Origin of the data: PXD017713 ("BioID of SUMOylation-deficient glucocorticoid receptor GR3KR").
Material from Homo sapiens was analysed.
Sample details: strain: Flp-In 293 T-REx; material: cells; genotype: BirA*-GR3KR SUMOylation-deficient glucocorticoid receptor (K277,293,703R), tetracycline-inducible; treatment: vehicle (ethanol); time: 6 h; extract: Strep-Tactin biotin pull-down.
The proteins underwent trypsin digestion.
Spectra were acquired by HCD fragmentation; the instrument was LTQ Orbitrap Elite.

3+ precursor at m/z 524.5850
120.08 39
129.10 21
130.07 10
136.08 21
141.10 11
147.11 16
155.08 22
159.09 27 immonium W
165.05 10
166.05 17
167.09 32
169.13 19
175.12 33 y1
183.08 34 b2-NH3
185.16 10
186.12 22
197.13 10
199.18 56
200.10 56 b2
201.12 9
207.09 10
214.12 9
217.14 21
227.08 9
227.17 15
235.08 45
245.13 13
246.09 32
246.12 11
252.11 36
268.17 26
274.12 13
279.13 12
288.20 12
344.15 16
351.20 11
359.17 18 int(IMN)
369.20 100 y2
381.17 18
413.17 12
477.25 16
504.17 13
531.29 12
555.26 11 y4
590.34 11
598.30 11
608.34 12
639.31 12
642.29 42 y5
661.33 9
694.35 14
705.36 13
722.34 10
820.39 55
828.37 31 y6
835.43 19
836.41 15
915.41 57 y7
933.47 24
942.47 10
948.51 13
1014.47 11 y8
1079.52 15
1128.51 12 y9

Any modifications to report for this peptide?
Yes. Mods: carbamidomethylation on H12.

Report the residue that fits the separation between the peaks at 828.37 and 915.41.
The gap comes to 87.04. The residue that fits is serine (S), residue mass 87.03.

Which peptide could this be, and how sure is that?
AQIMNVSWSADH[Carbamidomethyl]R
Estimated confidence: high
Close rivals: none

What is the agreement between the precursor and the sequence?
Error in ppm: +1.3 (calculated m/z 524.5843).